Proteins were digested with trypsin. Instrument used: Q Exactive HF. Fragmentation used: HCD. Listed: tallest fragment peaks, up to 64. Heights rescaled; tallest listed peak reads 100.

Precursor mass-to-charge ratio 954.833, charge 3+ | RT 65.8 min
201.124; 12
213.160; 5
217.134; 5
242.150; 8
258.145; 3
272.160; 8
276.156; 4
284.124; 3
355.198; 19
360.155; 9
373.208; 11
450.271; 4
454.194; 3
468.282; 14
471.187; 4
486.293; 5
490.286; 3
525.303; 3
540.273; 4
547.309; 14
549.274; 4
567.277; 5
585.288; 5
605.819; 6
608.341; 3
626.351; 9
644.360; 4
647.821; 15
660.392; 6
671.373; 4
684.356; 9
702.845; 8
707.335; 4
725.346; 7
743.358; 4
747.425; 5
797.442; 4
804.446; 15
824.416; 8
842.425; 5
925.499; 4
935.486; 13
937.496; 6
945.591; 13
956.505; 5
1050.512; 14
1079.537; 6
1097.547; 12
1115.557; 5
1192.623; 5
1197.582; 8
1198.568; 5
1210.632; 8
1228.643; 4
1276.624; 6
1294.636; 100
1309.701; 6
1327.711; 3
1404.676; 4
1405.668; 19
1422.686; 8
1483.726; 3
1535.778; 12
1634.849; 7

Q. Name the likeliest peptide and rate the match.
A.
- SLATIGTPDASTIVIQPFDMGSIGTIEK: very high, 99%

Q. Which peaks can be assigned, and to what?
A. 201.124 (b2) | 213.160 (internal IV) | 242.150 (internal IQ) | 258.145 (y2-18) | 272.160 (b3) | 276.156 (y2) | 284.124 (internal PDA) | 355.198 (b4-18) | 360.155 (internal PFD) | 373.208 (b4) | 468.282 (b5-18) | 486.293 (b5) | 490.286 (y4) | 525.303 (b6-18) | 547.309 (y5) | 585.288 (internal PDASTI) | 626.351 (b7-18) | 644.360 (b7) | 647.821 (y12^2) | 660.392 (y6) | 702.845 (y13-18^2) | 747.425 (y7) | 804.446 (y8) | 935.486 (y9) | 1050.512 (y10) | 1097.547 (b12-18) | 1115.557 (b12) | 1197.582 (y11) | 1210.632 (b13-18) | 1228.643 (b13) | 1276.624 (y12-18) | 1294.636 (y12) | 1309.701 (b14-18) | 1327.711 (b14) | 1404.676 (y13-18) | 1405.668 (y13-17) | 1422.686 (y13) | 1535.778 (y14) | 1634.849 (y15)

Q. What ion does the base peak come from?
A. The peak at m/z 1294.636 comes from y12, that is, the last 12 residues (PFDMGSIGTIEK), charge 1+.

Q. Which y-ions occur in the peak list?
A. y2, y4, y5, y6, y7, y8, y9, y10, y11, y12, y13, y14 and y15.

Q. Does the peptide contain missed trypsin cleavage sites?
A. No site was missed.

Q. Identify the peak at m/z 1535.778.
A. m/z 1535.778 = y14; the last 14 residues (IQPFDMGSIGTIEK), charge 1+.